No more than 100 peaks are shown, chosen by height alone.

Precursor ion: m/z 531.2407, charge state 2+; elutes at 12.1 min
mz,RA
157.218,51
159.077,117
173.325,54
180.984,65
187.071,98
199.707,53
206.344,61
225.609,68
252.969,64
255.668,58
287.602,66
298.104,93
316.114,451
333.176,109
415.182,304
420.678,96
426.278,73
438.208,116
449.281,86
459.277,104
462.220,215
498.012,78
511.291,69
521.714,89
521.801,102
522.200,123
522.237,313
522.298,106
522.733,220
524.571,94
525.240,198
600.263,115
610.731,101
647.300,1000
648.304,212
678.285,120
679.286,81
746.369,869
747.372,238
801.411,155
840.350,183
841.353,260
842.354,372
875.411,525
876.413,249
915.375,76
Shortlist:
* DAEVNAEADK | 0.99
Calculated mass: 1060.4673 Da | Mass error: -0.4 ppm | Intensity explained: 61% | Precursor neutral mass: 1060.467 Da | Order not fixed by the main ion series: D1-A2, N5-A6, A8-D9
Peaks accounted for:
y3: 333.176
y4: 462.220
y6: 647.300
y7: 746.369
y8: 875.411
y8(2+): 438.208
b2: 187.071
b3: 316.114
b4: 415.182
b6: 600.263
b9: 915.375
b3-H2O: 298.104
a2: 159.077
parent-H2O(2+): 522.237
y6 13C: 648.304
y7 13C: 747.372
y8 13C: 876.413

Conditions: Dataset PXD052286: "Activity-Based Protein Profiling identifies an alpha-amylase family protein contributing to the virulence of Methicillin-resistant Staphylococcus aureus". The sample under study is from Staphylococcus aureus. Proteolysis: trypsin. Fragmentation by CID; spectra measured on LTQ Orbitrap.